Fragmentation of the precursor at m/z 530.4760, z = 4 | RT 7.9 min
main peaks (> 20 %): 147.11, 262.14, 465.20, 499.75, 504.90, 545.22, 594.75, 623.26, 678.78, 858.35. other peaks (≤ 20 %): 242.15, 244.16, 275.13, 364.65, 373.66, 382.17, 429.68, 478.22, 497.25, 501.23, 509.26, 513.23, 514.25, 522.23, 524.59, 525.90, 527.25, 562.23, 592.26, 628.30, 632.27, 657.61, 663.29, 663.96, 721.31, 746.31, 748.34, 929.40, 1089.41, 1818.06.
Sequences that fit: {"MKQEDNQGVC(cam)AHQDSEDK": "confident"}
Chemical formula: C82H131N27O35S2 | Precursor error: +0.3 ppm | Explained intensity: 66% | Bond coverage: 12 of 17 | From protein: Zinc finger protein 697 (ZNF697, Q5TEC3) | Organism: Homo sapiens
Fragment assignments: 147.11 y1, 262.14 y2, 364.65 b6-H2O(2+), 373.66 b6(2+), 429.68 y7(2+), 465.20 y8(2+), 478.22 y4, 545.22 y9(2+), 594.75 y10(2+), 623.26 y11(2+), 632.27 b5, 663.29 y17(3+), 678.78 y12-NH3(2+), 721.31 y6, 746.31 b6, 858.35 y7, 929.40 y8, 1089.41 y9

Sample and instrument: organism=Homo sapiens. Sample details: strain: U2OS; treatment: hydroxyurea; time: 24 h; extract: His10-SUMO-2 conjugate purification (denaturing). The peptides come from proteins digested with trypsin. The fragments were produced by HCD.